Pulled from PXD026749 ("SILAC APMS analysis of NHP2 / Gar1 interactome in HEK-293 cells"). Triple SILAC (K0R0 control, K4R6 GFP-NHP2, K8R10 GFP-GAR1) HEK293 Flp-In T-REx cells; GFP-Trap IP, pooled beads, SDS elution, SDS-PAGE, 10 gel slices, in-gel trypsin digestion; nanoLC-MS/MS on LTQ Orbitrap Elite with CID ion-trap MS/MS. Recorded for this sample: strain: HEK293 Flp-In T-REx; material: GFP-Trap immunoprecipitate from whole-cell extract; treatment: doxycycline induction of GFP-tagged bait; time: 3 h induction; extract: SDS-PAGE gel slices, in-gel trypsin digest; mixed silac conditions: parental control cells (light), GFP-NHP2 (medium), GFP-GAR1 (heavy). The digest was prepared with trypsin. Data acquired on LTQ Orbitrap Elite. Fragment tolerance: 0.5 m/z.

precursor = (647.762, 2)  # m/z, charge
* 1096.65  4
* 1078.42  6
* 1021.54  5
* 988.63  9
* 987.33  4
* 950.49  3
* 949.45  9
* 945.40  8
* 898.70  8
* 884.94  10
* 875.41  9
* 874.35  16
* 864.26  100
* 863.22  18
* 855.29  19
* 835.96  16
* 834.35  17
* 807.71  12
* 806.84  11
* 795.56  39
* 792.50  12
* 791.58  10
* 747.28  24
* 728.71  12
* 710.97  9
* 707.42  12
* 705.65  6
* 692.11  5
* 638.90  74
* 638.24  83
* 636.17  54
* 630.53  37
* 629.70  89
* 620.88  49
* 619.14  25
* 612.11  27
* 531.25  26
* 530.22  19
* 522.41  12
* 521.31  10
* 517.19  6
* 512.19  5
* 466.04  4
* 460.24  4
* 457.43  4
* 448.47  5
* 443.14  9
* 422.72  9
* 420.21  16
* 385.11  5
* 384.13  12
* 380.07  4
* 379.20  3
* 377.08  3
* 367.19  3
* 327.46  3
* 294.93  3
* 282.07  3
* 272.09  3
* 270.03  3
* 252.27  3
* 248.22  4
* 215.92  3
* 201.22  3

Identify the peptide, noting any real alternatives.
ESEDSTDFNDK[+8.0142] - 99%

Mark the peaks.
{"270.03": "y(2)", "367.19": "y(3)-NH3", "384.13": "y(3)", "443.14": "b(4)-H2O", "530.22": "b(5)-H2O", "531.25": "y(4)", "638.90": "precursor-H2O^2", "747.28": "y(6)", "834.35": "y(7)", "949.45": "y(8)", "950.49": "y(8) M+1", "1078.42": "y(9)"}

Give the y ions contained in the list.
y2, y3, y4, y6, y7, y8 and y9.

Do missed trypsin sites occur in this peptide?
No.